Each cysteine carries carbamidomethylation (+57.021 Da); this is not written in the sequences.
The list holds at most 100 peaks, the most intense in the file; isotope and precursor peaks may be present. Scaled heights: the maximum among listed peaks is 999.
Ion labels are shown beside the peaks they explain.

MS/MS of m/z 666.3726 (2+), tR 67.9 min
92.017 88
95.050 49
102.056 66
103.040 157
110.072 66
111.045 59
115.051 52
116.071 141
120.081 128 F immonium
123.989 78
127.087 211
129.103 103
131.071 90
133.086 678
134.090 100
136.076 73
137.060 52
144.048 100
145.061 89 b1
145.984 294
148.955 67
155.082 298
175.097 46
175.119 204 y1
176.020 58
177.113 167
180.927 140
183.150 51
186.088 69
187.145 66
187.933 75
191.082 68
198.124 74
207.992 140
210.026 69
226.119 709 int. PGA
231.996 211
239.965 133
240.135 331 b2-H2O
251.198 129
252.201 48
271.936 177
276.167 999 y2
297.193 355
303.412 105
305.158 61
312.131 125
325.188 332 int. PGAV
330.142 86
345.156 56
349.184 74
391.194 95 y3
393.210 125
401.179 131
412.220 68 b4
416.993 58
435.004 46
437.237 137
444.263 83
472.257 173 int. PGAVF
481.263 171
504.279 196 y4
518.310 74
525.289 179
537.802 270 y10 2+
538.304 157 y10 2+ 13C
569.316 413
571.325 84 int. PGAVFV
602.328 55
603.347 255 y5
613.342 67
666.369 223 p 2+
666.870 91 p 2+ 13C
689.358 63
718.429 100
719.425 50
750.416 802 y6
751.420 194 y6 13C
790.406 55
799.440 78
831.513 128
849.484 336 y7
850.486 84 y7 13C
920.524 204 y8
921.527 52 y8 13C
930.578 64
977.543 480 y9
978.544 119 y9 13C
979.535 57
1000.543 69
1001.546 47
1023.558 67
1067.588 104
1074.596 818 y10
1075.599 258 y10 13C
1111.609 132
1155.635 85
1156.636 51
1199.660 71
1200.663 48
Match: [Carbamyl]-TLPGAVFVLDTR 0.85
Molecular formula: C60H98N16O18
Bonds covered: 11 of 11
Protein match: Small ribosomal subunit protein uS2 (rpsB, A0A0S4KY60)
Species: Candidatus Nitrospira
Order taken from the database: none

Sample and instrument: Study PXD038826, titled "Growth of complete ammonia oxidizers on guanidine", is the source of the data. This sample is of Candidatus Nitrospira inopinata origin. Proteomics of the comammox bacterium Nitrospira inopinata grown on guanidine or ammonium as sole substrate. The design compares protein expression between the two substrate treatments, with replicate cultures. Digestion was done with trypsin. Instrument: Q Exactive HF (fragmentation by HCD).